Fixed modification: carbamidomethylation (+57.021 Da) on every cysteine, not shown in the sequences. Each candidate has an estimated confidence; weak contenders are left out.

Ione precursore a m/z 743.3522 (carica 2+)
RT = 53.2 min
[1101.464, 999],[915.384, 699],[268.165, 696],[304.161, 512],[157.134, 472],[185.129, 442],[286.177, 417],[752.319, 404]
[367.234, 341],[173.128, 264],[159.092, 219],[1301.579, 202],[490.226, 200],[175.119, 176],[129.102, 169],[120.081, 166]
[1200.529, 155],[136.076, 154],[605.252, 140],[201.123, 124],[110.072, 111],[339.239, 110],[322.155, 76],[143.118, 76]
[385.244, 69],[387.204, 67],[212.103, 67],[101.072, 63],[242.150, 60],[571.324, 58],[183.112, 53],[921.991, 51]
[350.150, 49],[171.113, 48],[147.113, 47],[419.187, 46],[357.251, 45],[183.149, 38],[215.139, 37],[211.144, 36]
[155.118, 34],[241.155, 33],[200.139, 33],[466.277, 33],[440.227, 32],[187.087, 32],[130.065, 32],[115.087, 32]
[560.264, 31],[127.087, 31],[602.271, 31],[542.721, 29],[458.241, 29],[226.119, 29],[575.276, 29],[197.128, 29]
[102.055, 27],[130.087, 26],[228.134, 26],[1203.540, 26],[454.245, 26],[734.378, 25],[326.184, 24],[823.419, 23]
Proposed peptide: AITVWYFDADER
Probability: 99%
Could also be: n/a
Modifications: none
Calculated monoisotopic mass: 1484.6936 Da
Backbone bonds with an ion: 10 of 11
From protein: Egl nine homolog 1 (EGLN1, Q9GZT9)
Position in protein: 385-396
Stretches of unproven order: A1-I2
Fragment matches: 102.055 (imm(E)), 120.081 (imm(F)), 136.076 (imm(Y)), 157.134 (a_2), 159.092 (imm(W)), 173.128 (int TV-CO), 175.119 (y_1), 183.112 (int TV-H2O), 185.129 (b_2), 197.128 (int IT-H2O), 201.123 (int TV), 215.139 (int IT), 268.165 (b_3-H2O), 286.177 (b_3), 304.161 (y_2), 322.155 (int WY-CO), 350.150 (int WY), 357.251 (a_4), 367.234 (b_4-H2O), 385.244 (b_4), 387.204 (int TVW), 419.187 (y_3), 490.226 (y_4), 542.721 (y_8-NH3²⁺), 571.324 (b_5), 605.252 (y_5), 752.319 (y_6), 915.384 (y_7), 1101.464 (y_8), 1200.529 (y_9), 1301.579 (y_10)

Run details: In terms of species, the sample is from Homo sapiens. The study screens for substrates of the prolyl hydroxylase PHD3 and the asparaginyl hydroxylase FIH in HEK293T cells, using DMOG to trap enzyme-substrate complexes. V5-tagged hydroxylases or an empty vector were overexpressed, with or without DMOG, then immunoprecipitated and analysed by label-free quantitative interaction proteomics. Recorded for this sample: strain: HEK293T; medium: DMEM with 10% fetal calf serum and 2 mM glutamine; method: Q Exactive, HCD, label-free. Fragmentation used: HCD.